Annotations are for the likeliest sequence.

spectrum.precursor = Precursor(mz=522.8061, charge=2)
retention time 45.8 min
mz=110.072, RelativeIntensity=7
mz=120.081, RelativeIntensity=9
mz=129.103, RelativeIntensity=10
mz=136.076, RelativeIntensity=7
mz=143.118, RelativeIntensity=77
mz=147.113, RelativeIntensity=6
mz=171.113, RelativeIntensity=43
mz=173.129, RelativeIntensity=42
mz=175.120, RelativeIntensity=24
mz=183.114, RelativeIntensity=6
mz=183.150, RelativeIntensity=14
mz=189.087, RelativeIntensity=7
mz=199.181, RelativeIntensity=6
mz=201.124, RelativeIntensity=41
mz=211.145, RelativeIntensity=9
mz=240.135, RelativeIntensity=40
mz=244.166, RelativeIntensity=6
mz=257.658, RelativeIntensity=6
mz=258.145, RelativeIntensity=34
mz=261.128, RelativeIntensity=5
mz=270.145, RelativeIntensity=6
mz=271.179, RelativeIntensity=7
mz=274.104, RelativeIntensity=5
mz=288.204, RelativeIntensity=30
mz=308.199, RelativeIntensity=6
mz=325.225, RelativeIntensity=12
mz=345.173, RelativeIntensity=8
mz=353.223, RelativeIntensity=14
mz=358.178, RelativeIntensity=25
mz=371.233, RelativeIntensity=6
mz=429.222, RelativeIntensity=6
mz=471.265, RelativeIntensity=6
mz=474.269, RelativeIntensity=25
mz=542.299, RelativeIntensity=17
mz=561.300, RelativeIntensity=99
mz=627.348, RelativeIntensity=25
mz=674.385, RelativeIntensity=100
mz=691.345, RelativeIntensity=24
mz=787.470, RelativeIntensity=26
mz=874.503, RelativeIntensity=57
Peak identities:
175.120 → y1 +R
288.204 → y2 +L
474.269 → y4 +GE
561.300 → y5 +S
674.385 → y6 +L
787.470 → y7 +L
874.503 → y8 +S
171.113 → b2 +GL
258.145 → b3 +S
371.233 → b4 +L
271.179 → y2-NH3
240.135 → b3-H2O
353.223 → b4-H2O
143.118 → a2
173.129 → int(LS-CO)
183.114 → int(LS-H2O)
201.124 → int(LS)
274.104 → int(SGE)
Assignment: GLSLLSGELR
Estimated confidence: 99%
Other candidates: none
Precursor mass error: +0.1 ppm | Bonds covered: 7 of 9 | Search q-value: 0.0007 | Measured neutral mass: 1043.598 Da

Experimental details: Enzyme: trypsin. Fragmentation by HCD.